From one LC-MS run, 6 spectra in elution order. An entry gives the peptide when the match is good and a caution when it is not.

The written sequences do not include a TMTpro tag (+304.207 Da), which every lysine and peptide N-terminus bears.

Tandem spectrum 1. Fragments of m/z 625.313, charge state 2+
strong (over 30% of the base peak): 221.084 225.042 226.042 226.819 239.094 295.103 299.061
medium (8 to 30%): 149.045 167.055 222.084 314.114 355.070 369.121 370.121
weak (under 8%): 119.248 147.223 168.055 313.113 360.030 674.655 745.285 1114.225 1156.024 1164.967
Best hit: no peptide assigned

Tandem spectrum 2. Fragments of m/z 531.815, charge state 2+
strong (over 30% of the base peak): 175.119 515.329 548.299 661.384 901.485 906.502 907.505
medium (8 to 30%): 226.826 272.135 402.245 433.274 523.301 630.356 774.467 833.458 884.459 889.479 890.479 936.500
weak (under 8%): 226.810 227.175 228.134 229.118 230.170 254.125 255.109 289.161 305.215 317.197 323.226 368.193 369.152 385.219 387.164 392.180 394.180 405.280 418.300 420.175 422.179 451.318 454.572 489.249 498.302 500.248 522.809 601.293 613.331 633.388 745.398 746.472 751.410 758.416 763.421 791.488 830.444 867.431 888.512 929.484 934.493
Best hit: INELGGR - 0.35
Fragment assignments: {"b3": 661.38, "y1": 175.12, "b4": 774.47, "y3-NH3": 272.14, "parent-NH3 2+": 523.30, "y4": 402.25, "y4-NH3": 385.22, "b6": 888.51, "y3": 289.16, "a3": 633.39, "cleaved tag": 305.22, "a4": 746.47, "parent-H2O 2+": 522.81, "b1": 418.30}

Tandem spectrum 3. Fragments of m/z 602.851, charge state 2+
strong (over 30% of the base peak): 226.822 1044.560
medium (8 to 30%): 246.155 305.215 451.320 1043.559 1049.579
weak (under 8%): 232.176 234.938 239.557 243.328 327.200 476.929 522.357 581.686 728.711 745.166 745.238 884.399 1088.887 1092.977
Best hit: no peptide assigned

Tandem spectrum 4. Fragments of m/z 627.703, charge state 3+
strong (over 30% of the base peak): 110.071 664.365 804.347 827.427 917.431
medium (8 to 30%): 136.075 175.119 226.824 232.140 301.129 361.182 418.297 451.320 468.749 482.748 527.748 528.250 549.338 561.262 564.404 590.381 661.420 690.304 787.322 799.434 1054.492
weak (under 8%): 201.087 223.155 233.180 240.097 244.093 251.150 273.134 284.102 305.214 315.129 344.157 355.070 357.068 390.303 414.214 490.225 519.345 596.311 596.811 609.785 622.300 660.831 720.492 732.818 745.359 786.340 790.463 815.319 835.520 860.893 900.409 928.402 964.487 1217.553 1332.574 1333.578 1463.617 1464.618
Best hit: unknown
Several fragments fit a peptide of similar m/z: LMDYHLNEAEEGR [z=3] - y1 175.12, y2 232.14, y3 361.18, y4 490.23, b2 549.34, y5 561.26, b3 664.37, y6 690.30, y7 804.35, b4 827.43, y8 917.43, b5 964.49, y9 1054.49, y10 1217.55, y11 1332.57, y12 1463.62

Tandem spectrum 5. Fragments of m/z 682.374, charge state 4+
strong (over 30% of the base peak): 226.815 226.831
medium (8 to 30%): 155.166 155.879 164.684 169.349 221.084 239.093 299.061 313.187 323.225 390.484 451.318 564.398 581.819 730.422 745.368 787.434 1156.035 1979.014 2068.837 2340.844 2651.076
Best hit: none found

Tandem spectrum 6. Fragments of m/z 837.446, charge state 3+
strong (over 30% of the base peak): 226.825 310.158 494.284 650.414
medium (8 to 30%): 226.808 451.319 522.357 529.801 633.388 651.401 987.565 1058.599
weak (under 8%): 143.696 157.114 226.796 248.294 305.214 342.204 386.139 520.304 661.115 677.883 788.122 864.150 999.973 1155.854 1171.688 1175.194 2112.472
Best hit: no peptide assigned

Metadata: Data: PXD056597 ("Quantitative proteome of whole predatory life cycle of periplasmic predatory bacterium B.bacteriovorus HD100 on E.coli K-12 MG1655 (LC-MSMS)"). Species sampled: Bdellovibrio bacteriovorus HD100. Sample conditions: strain: HD100 and K-12 MG1655; material: cell pellet; genotype: wild type; medium: Ca/HEPES buffer. Proteins were digested with trypsin. Spectra were acquired on Orbitrap Fusion Lumos.